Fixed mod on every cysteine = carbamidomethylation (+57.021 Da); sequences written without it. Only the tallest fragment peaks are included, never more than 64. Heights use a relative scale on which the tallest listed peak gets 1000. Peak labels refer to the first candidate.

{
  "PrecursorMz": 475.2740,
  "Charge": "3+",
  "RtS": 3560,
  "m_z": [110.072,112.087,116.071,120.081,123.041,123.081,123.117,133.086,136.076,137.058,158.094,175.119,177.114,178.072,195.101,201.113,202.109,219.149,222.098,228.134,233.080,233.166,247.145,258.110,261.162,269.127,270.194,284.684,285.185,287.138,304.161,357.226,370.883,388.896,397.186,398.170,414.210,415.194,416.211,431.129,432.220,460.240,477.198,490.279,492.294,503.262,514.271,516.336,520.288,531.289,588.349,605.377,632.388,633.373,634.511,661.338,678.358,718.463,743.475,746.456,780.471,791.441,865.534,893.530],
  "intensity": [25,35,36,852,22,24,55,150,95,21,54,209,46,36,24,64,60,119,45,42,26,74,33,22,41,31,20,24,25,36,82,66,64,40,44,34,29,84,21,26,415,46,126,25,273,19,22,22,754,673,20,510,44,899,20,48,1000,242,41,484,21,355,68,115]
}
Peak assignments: 112.087 -> immonium R-NH3 | 120.081 -> immonium F | 136.076 -> immonium Y | 158.094 -> y1-NH3 | 175.119 -> y1 | 219.149 -> internal-FV-CO | 228.134 -> internal-VQ | 233.166 -> internal-LF-CO | 247.145 -> internal-FV | 258.110 -> internal-QE | 261.162 -> internal-LF | 270.194 -> b2 | 287.138 -> y2-NH3 | 304.161 -> y2 | 357.226 -> b3 | 414.210 -> y3-H2O | 415.194 -> y3-NH3 | 432.220 -> y3 | 492.294 -> a4 | 503.262 -> b4-NH3 | 520.288 -> b4 | 531.289 -> y4 | 605.377 -> a5 | 633.373 -> b5 | 661.338 -> y5-NH3 | 678.358 -> y5 | 718.463 -> a6 | 746.456 -> b6 | 791.441 -> y6 | 865.534 -> a7 | 893.530 -> b7
What it could be:
- RLSYILFVQER | 99%
Chemical formula: C66H106N18O17; Monoisotopic mass: 1422.7983 Da; Error: +1.3 ppm; Matched intensity: 85%; Bonds covered: 9 of 10; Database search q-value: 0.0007; Protein: Glycerol-3-phosphate acyltransferase 1, mitochondrial (Gpam, Q61586); Protein positions: 108-118; Observed mass: 1422.800 Da

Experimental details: Source organism: Mus musculus. Experimental condition: material: liver; genotype: Acsf3 knockdown (sh-Acsf3); time: 21 hour; extract: anti-malonyl-lysine antibody enrichment; spike-in: heavy SILAC liver reference mix. enzyme=trypsin. Setup: Orbitrap Exploris 480, HCD.